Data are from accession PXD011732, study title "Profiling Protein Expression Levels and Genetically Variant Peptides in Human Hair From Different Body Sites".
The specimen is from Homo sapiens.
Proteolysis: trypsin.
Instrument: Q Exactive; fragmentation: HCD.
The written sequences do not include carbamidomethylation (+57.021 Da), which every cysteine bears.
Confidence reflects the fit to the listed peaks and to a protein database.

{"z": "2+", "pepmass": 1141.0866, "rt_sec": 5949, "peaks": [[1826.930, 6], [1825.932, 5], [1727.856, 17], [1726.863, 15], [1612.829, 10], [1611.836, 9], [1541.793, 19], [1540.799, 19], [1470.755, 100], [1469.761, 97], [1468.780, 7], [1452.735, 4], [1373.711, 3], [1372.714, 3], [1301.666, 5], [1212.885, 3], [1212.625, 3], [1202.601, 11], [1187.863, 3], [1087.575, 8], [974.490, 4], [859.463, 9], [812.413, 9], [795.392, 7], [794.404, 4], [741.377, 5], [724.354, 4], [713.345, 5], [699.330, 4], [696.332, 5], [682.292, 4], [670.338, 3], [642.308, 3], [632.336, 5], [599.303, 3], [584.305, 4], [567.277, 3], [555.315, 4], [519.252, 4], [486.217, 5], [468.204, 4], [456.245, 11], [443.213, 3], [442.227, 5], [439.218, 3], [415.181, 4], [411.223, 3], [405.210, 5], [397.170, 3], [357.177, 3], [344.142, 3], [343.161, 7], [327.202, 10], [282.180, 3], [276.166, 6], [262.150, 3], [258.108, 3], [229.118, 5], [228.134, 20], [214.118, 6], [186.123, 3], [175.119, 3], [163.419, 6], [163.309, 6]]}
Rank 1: LNVEVDAAPAVDLN[+0.9840]QVLNETR
P(correct): 0.98
Modifications: deamidation on N14
Chemical formula: C97H161N27O36
Precursor error: -0.5 ppm
Intensity explained: 86%
Bond coverage: 18 of 20
Protein: Keratin, type I cuticular Ha3-II (KRT33B, Q14525)
Protein positions: 209-229
Identified fragments: y13 iso1 = 1470.755 | y13 = 1469.761 | b2 = 228.134 | y14 iso1 = 1541.793 | y14 = 1540.799 | y16 iso1 = 1727.856 | y16 = 1726.863 | y10 = 1202.601 | b4 = 456.245 | b3 = 327.202 | y15 iso1 = 1612.829 | y15 = 1611.836 | y7 = 859.463 | b8 = 812.413 | y9 = 1087.575 | b8-NH3 = 795.392 | internal NVE = 343.161 | y17 iso1 = 1826.930 | y2 = 276.166 | internal NV = 214.118 | b7 = 741.377 | internal VE = 229.118 | y17 = 1825.932 | y5 = 632.336 | y11 = 1301.666 | y3 = 405.210 | internal NVEV = 442.227 | b7-NH3 = 724.354 | y13-NH3 = 1452.735 | b5 = 555.315 | y4 = 519.252 | b8-H2O = 794.404 | internal EVDA = 415.181 | y8 = 974.490 | y1 = 175.119 | b4-NH3 = 439.218 | y12 iso1 = 1373.711 | b6 = 670.338 | internal NV-CO = 186.123 | internal DAA = 258.108 | internal VEVD = 443.213 | internal EVD = 344.142 | y12 = 1372.714 | internal LN[+0.9840]Q = 357.177